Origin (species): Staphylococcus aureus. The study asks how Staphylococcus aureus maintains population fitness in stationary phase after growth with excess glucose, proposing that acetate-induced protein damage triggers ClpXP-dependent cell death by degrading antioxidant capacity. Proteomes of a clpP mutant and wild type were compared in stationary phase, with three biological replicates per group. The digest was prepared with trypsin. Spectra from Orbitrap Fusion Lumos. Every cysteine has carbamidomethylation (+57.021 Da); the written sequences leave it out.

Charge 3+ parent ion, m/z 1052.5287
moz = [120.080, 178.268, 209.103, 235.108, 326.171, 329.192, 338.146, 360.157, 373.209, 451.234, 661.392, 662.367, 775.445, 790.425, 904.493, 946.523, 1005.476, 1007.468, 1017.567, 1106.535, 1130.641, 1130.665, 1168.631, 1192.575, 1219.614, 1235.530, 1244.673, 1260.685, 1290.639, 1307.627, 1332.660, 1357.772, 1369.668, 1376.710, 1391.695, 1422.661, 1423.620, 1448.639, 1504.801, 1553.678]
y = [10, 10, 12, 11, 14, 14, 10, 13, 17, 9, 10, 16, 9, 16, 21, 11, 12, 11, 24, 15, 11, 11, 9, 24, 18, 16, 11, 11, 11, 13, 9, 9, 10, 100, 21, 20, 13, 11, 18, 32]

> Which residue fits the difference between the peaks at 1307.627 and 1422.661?
Between the peaks lies a gap of 115.034, matching aspartate (D), for which the residue mass is 115.027.

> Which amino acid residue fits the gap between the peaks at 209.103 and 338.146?
Observed difference: 129.043. Matching residue: glutamate (E). Residue mass: 129.043.

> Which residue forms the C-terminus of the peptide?
Residue: lysine (K).

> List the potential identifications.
{"AHELKPDLILMDLLMDDMDGVEATTQIK": "near certain, 99%"}

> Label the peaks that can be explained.
661.39 = y6+, 790.43 = y7+ +E, 946.52 = y9+ +GV, 1192.58 = y11+ +MD, 1307.63 = y12+ +D, 1422.66 = y13+ +D, 1553.68 = y14+ +M, 209.10 = b2+ +AH, 338.15 = b3+ +E, 451.23 = b4+ +L, 904.49 = b8+, 1017.57 = b9+ +I, 1130.67 = b10+ +L, 1376.71 = b12+ +MD, 1244.67 = b11-NH3+, 326.17 = internal-PDL, 360.16 = internal-LMD

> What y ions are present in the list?
y6, y7, y9, y11, y12, y13 and y14.

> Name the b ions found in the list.
b2, b3, b4, b8, b9, b10 and b12.

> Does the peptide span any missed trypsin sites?
No missed sites.

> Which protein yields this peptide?
DNA-binding response regulator (BSZ10_05280, A0ABF7PKX9), residues 44 to 71.